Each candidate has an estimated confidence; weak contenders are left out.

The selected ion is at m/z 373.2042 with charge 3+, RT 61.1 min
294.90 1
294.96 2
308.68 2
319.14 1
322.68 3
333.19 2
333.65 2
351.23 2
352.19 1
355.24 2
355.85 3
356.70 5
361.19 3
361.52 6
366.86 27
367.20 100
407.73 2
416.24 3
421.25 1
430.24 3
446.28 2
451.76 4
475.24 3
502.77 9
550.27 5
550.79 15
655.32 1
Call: QSAKEQIKW (prob. 0.99)
PTMs: none | Calculated mass: 1116.5928 Da | Mass error: -1.8 ppm | Matched intensity: 55% | Neutral mass: 1116.591 Da | Order not shown by the fragments: Q1-S2, E5-Q6, K8-W9
Fragment assignments: 367.20 -> precursor-H2O 3+, 451.76 -> y7 2+, 416.24 -> y6 2+, 446.28 -> y3, 333.19 -> y2, 407.73 -> y6-NH3 2+, 352.19 -> y5 2+

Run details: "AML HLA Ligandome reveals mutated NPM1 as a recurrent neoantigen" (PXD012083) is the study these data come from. Sample source (organism): Homo sapiens. The sample: material: peripheral blood mononuclear cells; clinical group: acute myeloid leukemia; extract: HLA-bound peptides (immunoprecipitation). Was there a digestion step? No, the peptides were measured without protease treatment. Precursor fragmentation: CID.